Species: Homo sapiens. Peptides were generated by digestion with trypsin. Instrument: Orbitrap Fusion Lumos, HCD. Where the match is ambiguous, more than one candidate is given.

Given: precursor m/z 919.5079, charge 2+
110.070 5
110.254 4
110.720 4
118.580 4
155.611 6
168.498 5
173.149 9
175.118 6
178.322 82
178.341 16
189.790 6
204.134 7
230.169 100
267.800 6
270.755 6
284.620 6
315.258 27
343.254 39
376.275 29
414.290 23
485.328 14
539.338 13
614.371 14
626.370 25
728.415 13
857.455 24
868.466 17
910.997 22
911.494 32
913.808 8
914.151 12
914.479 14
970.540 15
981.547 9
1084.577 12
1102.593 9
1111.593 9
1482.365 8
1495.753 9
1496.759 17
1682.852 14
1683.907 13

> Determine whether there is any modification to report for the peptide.
Yes, it has a TMT 6/10/11-plex tag on the N-terminus and a TMT 6/10/11-plex tag on K12.

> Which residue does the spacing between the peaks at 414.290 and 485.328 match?
The spacing of 71.038 matches alanine (A), whose residue mass is 71.037.

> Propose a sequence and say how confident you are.
(tmt)-IAAENELNQSYK(tmt) (prob. 0.99)

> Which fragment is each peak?
376.275: y1
539.338: y2
626.370: y3
868.466: y5
981.547: y6
1495.753: y11
343.254: b1
414.290: b2
485.328: b3
614.371: b4
728.415: b5
857.455: b6
970.540: b7
1084.577: b8
315.258: a1
910.997: precursor-NH3++
230.169: cleaved tag
911.494: precursor-NH3++ 13C

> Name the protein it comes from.
Importin-8 (IPO8, O15397), residues 20 to 31.

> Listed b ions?
b1, b2, b3, b4, b5, b6, b7 and b8.